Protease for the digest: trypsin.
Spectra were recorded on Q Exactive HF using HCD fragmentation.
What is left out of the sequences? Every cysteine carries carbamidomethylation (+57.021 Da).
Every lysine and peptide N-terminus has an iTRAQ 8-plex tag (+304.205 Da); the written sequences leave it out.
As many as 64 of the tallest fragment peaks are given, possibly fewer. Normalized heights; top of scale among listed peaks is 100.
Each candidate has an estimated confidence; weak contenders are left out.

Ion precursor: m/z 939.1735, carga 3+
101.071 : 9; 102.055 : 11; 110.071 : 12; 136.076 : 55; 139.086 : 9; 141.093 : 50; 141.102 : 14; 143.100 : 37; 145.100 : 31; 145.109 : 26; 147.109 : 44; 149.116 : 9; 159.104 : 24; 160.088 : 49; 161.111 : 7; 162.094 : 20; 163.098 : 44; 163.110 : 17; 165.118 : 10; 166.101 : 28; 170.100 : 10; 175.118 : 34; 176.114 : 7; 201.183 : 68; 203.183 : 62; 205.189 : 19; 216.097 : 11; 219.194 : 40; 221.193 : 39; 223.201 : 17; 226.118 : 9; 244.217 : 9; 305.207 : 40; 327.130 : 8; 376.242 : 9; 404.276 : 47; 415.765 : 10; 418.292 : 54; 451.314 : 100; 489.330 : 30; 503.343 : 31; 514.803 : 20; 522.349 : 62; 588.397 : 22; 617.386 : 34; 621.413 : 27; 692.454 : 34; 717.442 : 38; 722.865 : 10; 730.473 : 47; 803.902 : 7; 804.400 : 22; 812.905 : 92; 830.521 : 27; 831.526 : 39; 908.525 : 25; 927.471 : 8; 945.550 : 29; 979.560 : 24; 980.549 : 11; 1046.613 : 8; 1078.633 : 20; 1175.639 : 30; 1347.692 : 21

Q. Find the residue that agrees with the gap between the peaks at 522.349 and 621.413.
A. The observed gap, 99.064, agrees with the residue mass of valine (V), 99.068.

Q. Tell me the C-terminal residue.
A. K, lysine.

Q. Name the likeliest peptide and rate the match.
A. VVNITNTEGDNYIVASEAVAK (99%)

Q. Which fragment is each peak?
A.
imm. E	102.055
imm. Y	136.076
tag ion	305.207
b1	404.276
y1	451.314
b2	503.343
y2	522.349
b3	617.386
y3	621.413
y4	692.454
b4	730.473
b5	831.526
y6	908.525
y15-NH3^2	927.471
b6	945.550
y7	979.560
b7	1046.613
y8	1078.633
b8	1175.639
b10	1347.692

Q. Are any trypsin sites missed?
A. None present.